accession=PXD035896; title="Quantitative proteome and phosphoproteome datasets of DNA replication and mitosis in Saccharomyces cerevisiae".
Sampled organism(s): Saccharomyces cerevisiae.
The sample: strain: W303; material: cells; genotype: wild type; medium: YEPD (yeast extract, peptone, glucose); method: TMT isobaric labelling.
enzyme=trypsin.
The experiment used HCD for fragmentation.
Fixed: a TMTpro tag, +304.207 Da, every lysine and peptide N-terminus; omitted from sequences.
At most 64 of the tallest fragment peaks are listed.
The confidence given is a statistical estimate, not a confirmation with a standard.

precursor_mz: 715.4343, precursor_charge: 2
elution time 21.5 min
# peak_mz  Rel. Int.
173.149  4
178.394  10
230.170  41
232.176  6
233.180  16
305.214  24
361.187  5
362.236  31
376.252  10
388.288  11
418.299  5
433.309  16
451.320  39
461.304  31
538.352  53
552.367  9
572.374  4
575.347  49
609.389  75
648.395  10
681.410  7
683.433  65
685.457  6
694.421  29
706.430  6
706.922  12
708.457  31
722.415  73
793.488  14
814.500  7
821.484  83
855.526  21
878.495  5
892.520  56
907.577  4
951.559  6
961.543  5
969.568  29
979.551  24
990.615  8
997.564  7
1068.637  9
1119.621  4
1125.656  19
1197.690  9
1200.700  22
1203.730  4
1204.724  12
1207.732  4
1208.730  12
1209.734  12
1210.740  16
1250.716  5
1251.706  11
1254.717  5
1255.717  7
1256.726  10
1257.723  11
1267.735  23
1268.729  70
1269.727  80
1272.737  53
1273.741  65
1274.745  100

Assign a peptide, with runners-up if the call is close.
GVNFVASK
ID confidence: 0.99

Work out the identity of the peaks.
y1: 451.320
y2: 538.352
y3: 609.389
y4: 708.457
y5: 855.526
y6: 969.568
y7: 1068.637
b1: 362.236
b2: 461.304
b3: 575.347
b4: 722.415
b5: 821.484
b6: 892.520
b7: 979.551
y6-H2O: 951.559
b7-H2O: 961.543
a2: 433.309
a4: 694.421
a5: 793.488
parent-H2O++: 706.430
parent-NH3++: 706.922
int. VNF: 361.187
whole tag: 305.214

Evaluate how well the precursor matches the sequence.
From the calculated m/z, 715.4366, an error of -3.2 ppm follows.